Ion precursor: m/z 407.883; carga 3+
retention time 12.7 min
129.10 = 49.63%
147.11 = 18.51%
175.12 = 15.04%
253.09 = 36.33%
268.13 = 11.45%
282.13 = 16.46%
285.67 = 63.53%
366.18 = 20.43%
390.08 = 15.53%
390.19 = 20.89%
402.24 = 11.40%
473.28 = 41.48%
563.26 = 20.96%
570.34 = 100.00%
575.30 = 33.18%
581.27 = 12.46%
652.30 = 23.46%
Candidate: DHIGGTAPAQVR
Conf.: high
Alternative assignments: none
Modifications: none
Chemical formula: C51H84N18O17
Share of listed intensity explained: 71%
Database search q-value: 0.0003
Residues whose order the peaks leave open: D1-H2, G4-T6, Q10-V11
Fragment annotation:
- 175.12: y1
- 253.09: b2
- 282.13: b6-H2O^2+
- 285.67: y5^2+
- 366.18: b3
- 402.24: y3
- 473.28: y4
- 563.26: b6-H2O
- 570.34: y5
- 581.27: b6
- 652.30: b7

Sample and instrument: Recorded for this sample: material: biological traces on historical clothing; extract: SDS-PAGE single band, trypsin digest. Protease used: trypsin. The instrument was Orbitrap Astral.